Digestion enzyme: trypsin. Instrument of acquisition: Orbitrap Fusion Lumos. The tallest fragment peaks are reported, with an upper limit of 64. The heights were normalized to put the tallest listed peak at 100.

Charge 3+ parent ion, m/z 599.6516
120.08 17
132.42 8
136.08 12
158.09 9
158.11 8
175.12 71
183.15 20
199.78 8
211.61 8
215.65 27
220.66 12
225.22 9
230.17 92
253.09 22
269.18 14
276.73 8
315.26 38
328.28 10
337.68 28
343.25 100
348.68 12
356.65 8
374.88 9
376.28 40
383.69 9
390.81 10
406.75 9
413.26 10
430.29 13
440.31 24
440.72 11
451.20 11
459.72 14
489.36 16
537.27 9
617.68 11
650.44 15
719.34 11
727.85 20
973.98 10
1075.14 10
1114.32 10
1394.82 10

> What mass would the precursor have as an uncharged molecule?
1795.933 Da, from (m/z − 1.00728) × 3.

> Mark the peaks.
175.12 y1 | 430.29 y3 | 215.65 y3^2+ | 337.68 y5^2+ | 459.72 y7^2+ | 727.85 y12^2+ | 343.25 b1 | 440.31 b2 | 650.44 b4 | 158.09 y1-NH3 | 413.26 y3-NH3 | 451.20 y7-NH3^2+ | 719.34 y12-NH3^2+ | 315.26 a1 | 537.27 internal-PPLND | 230.17 cleaved tag

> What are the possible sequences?
#1 (tmt)-LPPLNDEDEDVRR (0.99)

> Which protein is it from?
Phospholipid-transporting ATPase ABCA1 (Abca1, P41233), residues 1885 to 1897.

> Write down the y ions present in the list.
y1, y3, y5, y7 and y12.

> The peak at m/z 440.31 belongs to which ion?
What appears at m/z 440.31 is b2, namely the first 2 residues (LP), charge 1+.